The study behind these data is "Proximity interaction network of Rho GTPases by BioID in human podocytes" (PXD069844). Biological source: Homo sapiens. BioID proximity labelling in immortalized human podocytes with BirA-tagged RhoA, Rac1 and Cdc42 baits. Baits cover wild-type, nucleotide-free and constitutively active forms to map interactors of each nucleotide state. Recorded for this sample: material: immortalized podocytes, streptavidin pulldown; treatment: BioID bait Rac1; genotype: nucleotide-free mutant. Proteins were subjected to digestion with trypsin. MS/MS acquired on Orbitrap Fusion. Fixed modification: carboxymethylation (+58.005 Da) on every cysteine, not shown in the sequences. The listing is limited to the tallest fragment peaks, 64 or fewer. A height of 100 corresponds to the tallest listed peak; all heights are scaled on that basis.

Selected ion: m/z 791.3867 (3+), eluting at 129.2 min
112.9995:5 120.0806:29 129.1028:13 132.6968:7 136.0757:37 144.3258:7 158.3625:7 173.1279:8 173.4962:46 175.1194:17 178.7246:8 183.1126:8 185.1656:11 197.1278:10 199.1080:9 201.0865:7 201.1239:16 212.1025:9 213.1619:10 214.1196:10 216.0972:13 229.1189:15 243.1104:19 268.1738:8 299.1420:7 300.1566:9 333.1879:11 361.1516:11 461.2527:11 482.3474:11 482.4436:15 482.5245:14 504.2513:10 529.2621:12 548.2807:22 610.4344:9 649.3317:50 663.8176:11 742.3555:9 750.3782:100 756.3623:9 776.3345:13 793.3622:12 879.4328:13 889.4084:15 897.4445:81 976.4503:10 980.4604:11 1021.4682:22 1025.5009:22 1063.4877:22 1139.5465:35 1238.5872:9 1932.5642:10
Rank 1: NTYNQTALDIVNQFTTSQASR (99%)
Molecular formula: C100H158N30O37
Error: -0.9 ppm
Share of listed intensity explained: 66%
Protein match: Caskin-2 (CASKIN2, Q8WXE0)
Location: 251-271
Taxon: Homo sapiens
Precursor neutral mass: 2371.138 Da
Peak labels: 120.0806 is immonium F | 136.0757 is immonium Y | 175.1194 is y1 | 185.1656 is internal-IV-CO | 201.1239 is internal-LD-CO | 213.1619 is internal-IV | 214.1196 is internal-VN | 216.0972 is b2 | 229.1189 is internal-LD | 243.1104 is internal-NQ | 300.1566 is internal-ALD | 333.1879 is y3 | 361.1516 is b3-H2O | 461.2527 is y4 | 504.2513 is y9-H2O++ | 548.2807 is y5 | 649.3317 is y6 | 750.3782 is y7 | 776.3345 is b7-NH3 | 793.3622 is b7 | 879.4328 is y8-H2O | 889.4084 is b8-NH3 | 897.4445 is y8 | 1021.4682 is b9 | 1025.5009 is y9 | 1139.5465 is y10